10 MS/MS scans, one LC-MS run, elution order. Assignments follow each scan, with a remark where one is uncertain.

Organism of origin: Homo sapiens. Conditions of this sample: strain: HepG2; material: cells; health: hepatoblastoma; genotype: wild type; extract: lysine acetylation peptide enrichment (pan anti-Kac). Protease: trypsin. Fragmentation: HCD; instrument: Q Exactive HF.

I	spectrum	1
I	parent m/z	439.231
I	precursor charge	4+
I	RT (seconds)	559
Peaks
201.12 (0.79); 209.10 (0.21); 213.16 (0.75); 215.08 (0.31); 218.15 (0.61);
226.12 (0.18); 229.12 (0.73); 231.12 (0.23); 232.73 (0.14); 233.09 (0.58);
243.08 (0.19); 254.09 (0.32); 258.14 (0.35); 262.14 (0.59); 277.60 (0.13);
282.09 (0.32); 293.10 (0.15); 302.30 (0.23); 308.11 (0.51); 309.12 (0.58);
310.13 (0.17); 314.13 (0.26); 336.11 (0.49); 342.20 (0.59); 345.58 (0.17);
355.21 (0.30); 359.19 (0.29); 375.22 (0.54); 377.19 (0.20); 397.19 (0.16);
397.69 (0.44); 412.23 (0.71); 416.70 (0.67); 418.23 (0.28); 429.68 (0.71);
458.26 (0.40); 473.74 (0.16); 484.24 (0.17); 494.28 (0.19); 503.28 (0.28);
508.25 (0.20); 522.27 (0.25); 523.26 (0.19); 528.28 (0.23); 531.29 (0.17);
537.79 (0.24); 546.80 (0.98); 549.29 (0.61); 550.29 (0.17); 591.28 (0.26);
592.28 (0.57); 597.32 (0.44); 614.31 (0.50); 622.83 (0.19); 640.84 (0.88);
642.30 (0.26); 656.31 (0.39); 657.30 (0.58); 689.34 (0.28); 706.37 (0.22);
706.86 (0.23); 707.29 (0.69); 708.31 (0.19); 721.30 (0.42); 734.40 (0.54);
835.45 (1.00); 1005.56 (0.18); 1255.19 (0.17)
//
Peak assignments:
* 218.15 = y2
* 355.21 = y3
* 412.23 = y4
* 549.29 = y5
* 734.40 = y7
* 835.45 = y8
* 418.23 = y8++
* 1005.56 = y9
* 503.28 = y9++
* 546.80 = y10++
* 597.32 = y11++
* 640.84 = y12++
* 706.37 = y13++
* 213.16 = b2
* 342.20 = b3
* 201.12 = y2-NH3
* 359.19 = y7-NH3++
* 494.28 = y9-H2O++
* 537.79 = y10-H2O++
Interpretation: IVEMSTSK(+42.01)TGKHGHAK selected as M+1
Probability correct: 0.99

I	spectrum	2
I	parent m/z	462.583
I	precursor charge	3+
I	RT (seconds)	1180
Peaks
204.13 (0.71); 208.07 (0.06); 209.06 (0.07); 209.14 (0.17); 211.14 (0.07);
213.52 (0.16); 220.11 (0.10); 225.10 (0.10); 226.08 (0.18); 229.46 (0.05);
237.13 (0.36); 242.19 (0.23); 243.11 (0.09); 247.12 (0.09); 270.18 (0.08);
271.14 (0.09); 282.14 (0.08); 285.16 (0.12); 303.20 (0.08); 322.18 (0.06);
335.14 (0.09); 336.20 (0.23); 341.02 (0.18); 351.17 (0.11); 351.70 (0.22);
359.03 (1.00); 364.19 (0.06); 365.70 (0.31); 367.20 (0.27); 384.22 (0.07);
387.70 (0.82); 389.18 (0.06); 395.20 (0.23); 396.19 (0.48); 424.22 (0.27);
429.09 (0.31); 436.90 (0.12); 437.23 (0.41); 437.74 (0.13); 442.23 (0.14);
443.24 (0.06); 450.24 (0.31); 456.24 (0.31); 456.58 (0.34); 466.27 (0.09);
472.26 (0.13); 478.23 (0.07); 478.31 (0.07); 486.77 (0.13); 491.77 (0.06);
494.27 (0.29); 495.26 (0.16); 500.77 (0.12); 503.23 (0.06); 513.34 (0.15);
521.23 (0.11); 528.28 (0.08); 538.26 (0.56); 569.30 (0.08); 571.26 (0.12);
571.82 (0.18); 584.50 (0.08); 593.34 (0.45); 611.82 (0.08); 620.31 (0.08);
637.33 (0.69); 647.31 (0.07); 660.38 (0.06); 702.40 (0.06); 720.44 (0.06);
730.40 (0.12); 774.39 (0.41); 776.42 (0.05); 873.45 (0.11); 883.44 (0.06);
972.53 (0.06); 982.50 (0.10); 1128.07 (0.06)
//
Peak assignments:
* 204.13 = y2
* 367.20 = y3
* 424.22 = y4
* 538.26 = y5
* 637.33 = y6
* 774.39 = y7
* 387.70 = y7++
* 873.45 = y8
* 437.23 = y8++
* 972.53 = y9
* 486.77 = y9++
* 571.82 = y10++
* 243.11 = b2
* 521.23 = y5-NH3
* 225.10 = b2-H2O
* 226.08 = b2-NH3
* 395.20 = b3-H2O
* 396.19 = b3-NH3
* 494.27 = b4-H2O
* 593.34 = b5-H2O
* 730.40 = b6-H2O
* 365.70 = b6-H2O++
* 472.26 = b8-H2O++
* 500.77 = b9-H2O++
* 456.24 = prec-H2O+++
* 209.14 = internal VH-CO
* 237.13 = internal VH
* 242.19 = internal K(+42.01)V-CO
* 270.18 = internal K(+42.01)V
* 271.14 = internal VNG
* 285.16 = internal NK(+42.01)
* 335.14 = internal NGY
* 336.20 = internal VVH
* 384.22 = internal NK(+42.01)V
* 456.58 = prec-H2O+++ M+1
Interpretation: QNK(+42.01)VVHVNGYGK selected as M+1
Probability correct: 0.99

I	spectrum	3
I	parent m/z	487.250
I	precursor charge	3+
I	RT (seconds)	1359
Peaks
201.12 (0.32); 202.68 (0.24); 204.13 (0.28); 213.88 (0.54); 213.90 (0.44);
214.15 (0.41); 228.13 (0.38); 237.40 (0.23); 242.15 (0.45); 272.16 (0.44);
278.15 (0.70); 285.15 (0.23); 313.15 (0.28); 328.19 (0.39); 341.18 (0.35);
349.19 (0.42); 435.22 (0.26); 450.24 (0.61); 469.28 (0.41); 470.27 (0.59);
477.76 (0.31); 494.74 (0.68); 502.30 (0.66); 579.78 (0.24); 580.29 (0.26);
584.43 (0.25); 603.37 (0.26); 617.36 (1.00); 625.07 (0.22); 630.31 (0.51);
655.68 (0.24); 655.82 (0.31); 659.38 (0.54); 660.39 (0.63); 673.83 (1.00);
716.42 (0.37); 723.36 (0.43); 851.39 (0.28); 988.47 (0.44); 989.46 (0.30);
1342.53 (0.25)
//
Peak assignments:
* 278.15 = y2
* 349.19 = y3
* 450.24 = y4
* 723.36 = y6
* 988.47 = y8
* 494.74 = y8++
* 630.31 = y10++
* 673.83 = y11++
* 201.12 = b2
Interpretation: ISTK(+42.01)HQC(+57.02)ITAMK
Probability correct: 0.99

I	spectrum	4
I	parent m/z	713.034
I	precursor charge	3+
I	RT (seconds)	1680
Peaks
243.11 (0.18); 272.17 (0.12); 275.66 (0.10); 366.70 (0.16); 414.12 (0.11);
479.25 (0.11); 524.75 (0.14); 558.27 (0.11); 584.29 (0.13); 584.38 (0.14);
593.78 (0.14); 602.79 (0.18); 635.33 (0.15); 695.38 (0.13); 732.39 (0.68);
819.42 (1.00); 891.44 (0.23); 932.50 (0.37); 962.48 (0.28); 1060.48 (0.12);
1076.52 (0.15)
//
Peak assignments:
* 635.33 = y6
* 732.39 = y7
* 366.70 = y7++
* 819.42 = y8
* 932.50 = y9
* 891.44 = b10
* 962.48 = b11
* 1076.52 = b12
* 602.79 = b13++
* 593.78 = b13-H2O++
* 243.11 = internal NQ
Interpretation: GVGAGNHGAK(+42.01)ANQISPSNSSLK selected as M+1
Probability correct: 0.90

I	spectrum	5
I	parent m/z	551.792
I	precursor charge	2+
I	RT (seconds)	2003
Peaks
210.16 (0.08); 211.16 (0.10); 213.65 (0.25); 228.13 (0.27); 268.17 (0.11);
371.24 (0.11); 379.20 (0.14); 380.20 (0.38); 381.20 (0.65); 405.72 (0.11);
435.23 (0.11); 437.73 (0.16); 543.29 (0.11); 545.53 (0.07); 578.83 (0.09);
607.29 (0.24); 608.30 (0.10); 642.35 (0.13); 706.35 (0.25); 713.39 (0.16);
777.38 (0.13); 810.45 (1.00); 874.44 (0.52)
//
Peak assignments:
* 435.23 = y3
* 607.29 = y5
* 706.35 = y6
* 777.38 = y7
* 874.44 = y8
* 437.73 = y8++
* 228.13 = b2
* 371.24 = y3-CH4SO
* 642.35 = y6-CH4SO
* 713.39 = y7-CH4SO
* 810.45 = y8-CH4SO
* 405.72 = y8-CH4SO++
* 379.20 = b4-NH3
Interpretation: GK(+42.01)PAVGDM(+15.99)LR selected as M+1
Probability correct: 0.99

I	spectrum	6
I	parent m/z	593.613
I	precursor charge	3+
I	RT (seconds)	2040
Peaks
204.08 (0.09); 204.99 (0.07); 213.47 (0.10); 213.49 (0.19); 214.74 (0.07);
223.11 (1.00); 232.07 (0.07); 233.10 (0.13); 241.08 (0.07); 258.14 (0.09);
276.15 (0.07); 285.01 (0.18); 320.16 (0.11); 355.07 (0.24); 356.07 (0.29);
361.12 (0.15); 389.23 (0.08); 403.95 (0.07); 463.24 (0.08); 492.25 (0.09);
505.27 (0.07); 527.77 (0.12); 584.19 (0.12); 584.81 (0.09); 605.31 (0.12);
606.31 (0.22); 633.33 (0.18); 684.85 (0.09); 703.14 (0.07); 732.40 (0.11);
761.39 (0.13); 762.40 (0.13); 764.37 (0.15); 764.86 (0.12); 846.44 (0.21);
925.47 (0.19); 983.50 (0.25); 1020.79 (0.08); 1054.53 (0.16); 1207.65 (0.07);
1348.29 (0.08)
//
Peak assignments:
* 633.33 = y5
* 732.40 = y6
* 846.44 = y7
* 983.50 = y8
* 492.25 = y8++
* 1054.53 = y9
* 527.77 = y9++
* 764.37 = y13++
* 233.10 = b2-H2O
* 223.11 = a2
* 361.12 = internal C(+57.02)AE
Interpretation: SYC(+57.02)AEIAHNVSSK(+42.01)NR selected as M+1
Probability correct: 0.90

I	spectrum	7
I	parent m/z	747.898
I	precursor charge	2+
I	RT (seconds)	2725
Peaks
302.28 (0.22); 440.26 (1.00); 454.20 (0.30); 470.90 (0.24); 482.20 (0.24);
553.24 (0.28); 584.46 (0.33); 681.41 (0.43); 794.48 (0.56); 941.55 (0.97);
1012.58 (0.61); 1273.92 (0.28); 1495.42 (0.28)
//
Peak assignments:
* 440.26 = y4
* 681.41 = y6
* 794.48 = y7
* 941.55 = y8
* 1012.58 = y9
* 482.20 = b5
* 553.24 = b6
* 454.20 = a5
Interpretation: ADTGHAFLAK(+42.01)PPAR selected as M+1
Probability correct: 0.90

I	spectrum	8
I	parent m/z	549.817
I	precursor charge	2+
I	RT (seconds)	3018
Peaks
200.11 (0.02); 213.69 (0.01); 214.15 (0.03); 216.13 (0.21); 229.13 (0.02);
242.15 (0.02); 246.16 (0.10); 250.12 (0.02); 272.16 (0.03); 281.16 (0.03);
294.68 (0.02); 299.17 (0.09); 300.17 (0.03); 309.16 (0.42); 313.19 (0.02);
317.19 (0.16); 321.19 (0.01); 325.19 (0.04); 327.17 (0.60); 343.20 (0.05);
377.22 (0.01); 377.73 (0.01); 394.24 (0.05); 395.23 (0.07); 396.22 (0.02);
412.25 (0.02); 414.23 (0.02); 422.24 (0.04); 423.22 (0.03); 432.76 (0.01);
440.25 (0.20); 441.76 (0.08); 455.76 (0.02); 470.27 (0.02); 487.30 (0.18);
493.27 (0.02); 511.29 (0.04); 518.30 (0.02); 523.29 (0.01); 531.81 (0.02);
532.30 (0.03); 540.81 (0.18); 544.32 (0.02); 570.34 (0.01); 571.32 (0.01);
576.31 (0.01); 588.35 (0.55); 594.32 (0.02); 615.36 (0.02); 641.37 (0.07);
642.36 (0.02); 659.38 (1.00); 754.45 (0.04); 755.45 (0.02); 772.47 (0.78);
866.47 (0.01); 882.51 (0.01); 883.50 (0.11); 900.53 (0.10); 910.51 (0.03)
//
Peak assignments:
* 487.30 = y4
* 588.35 = y5
* 294.68 = y5++
* 659.38 = y6
* 440.25 = b4
* 511.29 = b5
* 470.27 = y4-NH3
* 570.34 = y5-H2O
* 571.32 = y5-NH3
* 641.37 = y6-H2O
* 642.36 = y6-NH3
* 321.19 = y6-H2O++
* 422.24 = b4-H2O
* 423.22 = b4-NH3
* 493.27 = b5-H2O
* 594.32 = b6-H2O
* 412.25 = a4
* 540.81 = prec-H2O++
* 272.16 = internal AK(+72.02)
* 313.19 = internal NVV
* 343.20 = internal AK(+72.02)A
* 414.23 = internal TNVV
Interpretation: APAK(+72.02)ATNVVR
Probability correct: 0.40
Close rivals: something else, probability 0.60

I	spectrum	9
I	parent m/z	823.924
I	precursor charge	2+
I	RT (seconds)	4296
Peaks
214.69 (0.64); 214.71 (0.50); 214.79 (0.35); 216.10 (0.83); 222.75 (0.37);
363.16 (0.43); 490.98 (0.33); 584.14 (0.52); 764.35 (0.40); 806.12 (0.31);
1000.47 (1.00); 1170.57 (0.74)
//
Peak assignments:
* 764.35 = y6
* 1000.47 = y8
* 1170.57 = y9
* 216.10 = b2
* 363.16 = b3
Interpretation: SQFLK(+42.01)HVEEFSPR selected as M+1
Probability correct: 0.90

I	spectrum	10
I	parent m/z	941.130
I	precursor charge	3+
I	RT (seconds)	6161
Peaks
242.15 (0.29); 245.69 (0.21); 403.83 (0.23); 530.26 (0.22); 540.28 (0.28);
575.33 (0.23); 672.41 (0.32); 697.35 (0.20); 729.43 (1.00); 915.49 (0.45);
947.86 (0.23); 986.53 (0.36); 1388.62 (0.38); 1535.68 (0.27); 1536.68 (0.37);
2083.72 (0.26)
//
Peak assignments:
* 672.41 = y6
* 729.43 = y7
* 915.49 = y9
* 986.53 = y10
* 1388.62 = y14
* 1535.68 = y15
* 242.15 = b2
* 540.28 = b6-H2O
* 1536.68 = y15 M+1
Interpretation: AK(+42.01)TGGTVSDQALLFGDDDAGEGPSSLIR selected as M+2
Probability correct: 0.90